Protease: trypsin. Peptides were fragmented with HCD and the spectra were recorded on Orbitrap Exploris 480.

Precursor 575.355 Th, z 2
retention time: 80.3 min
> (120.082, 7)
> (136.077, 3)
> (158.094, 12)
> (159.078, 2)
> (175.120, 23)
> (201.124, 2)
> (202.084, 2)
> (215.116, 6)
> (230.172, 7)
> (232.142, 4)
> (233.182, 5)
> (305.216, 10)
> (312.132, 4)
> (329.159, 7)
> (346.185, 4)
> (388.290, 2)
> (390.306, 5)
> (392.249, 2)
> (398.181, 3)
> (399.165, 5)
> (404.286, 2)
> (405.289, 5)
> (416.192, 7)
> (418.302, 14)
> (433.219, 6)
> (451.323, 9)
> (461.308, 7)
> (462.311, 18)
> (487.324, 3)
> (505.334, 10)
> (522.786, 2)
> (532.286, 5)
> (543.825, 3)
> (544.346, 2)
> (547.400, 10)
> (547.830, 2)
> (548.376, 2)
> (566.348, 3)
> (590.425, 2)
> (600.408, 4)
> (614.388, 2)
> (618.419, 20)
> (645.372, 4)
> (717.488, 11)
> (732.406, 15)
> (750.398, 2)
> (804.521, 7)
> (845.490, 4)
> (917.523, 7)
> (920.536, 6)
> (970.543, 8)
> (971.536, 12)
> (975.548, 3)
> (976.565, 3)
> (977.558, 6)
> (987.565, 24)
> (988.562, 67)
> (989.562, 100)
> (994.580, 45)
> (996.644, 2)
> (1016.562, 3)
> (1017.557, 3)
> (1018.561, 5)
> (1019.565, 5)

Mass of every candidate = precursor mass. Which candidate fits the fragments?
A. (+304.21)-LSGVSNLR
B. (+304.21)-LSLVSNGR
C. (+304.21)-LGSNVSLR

Select B ((+304.21)-LSLVSNGR). Per candidate, the matched b and y ions number 5 for A, 12 for B and 3 for C.

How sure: firm, 99%
Labelled peaks: 158.094: y1-NH3; 175.120: y1; 215.116: y2-NH3; 232.142: y2; 305.216: whole tag; 329.159: y3-NH3; 346.185: y3; 390.306: a1; 416.192: y4-NH3; 418.302: b1; 433.219: y4; 487.324: b2-H2O; 505.334: b2; 532.286: y5; 566.348: parent-H2O^2; 590.425: a3; 600.408: b3-H2O; 618.419: b3; 645.372: y6; 717.488: b4; 732.406: y7; 804.521: b5